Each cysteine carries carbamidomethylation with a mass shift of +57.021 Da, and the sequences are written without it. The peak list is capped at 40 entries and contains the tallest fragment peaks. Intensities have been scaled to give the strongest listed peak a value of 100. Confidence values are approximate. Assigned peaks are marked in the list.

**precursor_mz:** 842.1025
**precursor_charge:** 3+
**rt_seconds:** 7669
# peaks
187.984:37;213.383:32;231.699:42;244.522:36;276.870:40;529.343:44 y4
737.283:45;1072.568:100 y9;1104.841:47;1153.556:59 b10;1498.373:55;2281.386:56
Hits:
#1 ILNTHMDSLQWIDQNSVLLQR [tentative]

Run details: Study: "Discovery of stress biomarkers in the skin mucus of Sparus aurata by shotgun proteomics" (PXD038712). Species of origin: Sparus aurata. The sample: material: skin mucus; treatment: hypoxia. Digestion: trypsin. MS/MS acquired on Q Exactive.